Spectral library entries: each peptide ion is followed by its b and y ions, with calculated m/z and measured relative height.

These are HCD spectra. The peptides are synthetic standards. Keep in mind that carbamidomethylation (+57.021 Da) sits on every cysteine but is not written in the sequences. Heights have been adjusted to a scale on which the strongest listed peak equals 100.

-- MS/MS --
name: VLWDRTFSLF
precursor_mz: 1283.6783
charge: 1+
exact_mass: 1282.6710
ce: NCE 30
#Peak m/z	int	ion
770.420	100	y6
1118.599	25	b9
670.367	21	b5
771.415	7	b6
1005.515	7	b8
213.160	6	b2
885.446	5	y7
918.483	5	b7
514.266	3	b4

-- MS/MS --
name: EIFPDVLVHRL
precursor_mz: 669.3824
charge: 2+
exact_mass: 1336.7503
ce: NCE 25
#Peak m/z	int	ion
948.562	100	y8
548.319	90	y9^2
474.785	76	y8^2
243.134	39	b2
1095.631	21	y9
637.414	14	y5
425.262	13	y3
390.202	12	b3
524.330	11	y4
851.510	10	y7
603.835	8	b10^2
736.483	8	y6
288.203	6	y2
604.861	3	y10^2
701.350	3	b6
426.259	2	y7^2
814.435	2	b7
913.503	2	b8
1050.562	2	b9
132.102	1	y1
368.745	1	y6^2
602.282	1	b5

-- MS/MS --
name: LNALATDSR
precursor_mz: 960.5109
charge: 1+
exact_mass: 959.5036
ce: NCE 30
#Peak m/z	int	ion
262.151	100	y2
299.171	17	b3
175.119	12	y1
228.134	6	b2
377.178	5	y3
412.255	5	b4
483.293	4	b5
478.226	3	y4

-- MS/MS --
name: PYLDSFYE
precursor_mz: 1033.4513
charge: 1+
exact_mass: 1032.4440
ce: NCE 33
#Peak m/z	int	ion
261.123	100	b2
489.234	83	b4
723.335	48	b6
374.207	36	b3
311.124	29	y2
576.266	26	b5

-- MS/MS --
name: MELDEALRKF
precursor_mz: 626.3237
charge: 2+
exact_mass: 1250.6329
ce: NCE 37
#Peak m/z	int	ion
878.473	100	y7
261.090	96	b2
166.086	84	y1
763.446	75	y6
991.557	66	y8
634.404	49	y5
1120.600	29	y9
294.181	24	y2
563.366	20	y4
450.282	13	y3
374.174	10	b3
496.282	8	y8^2

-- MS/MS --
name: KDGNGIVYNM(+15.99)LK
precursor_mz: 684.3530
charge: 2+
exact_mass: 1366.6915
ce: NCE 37
#Peak m/z	int	ion
684.367	100	b7
147.113	45	y1
260.197	29	y2
244.129	17	b2
585.299	13	b6
783.407	13	y6
961.474	13	b9
847.431	12	b8
407.232	11	y3
521.275	11	y4
301.151	9	b3
472.215	7	b5
953.512	6	y8

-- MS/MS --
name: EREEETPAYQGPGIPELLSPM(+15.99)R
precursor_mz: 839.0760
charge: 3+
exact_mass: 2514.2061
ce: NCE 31
#Peak m/z	int	ion
958.503	100	y8
942.416	37	b8
1233.538	29	b10
774.326	28	b6
479.755	24	y8^2
1290.560	24	b11
1105.480	23	b9
506.239	19	y4
645.784	14	b11^2
732.407	14	y6
619.323	11	y5
1444.634	11	b13
673.279	10	b5
1225.661	10	y11
1282.682	10	y12
419.207	9	y3
1557.718	9	b14
544.236	7	b4
175.119	6	y1
861.450	6	y7
471.712	4	b8^2
553.243	4	b9^2
613.334	4	y11^2
436.193	3	b7^2
617.273	3	b10^2
1128.608	3	y10
322.154	2	y2
415.194	2	b3
722.821	2	b13^2
779.363	2	b14^2
1071.587	2	y9
286.151	1	b2
694.310	1	b12^2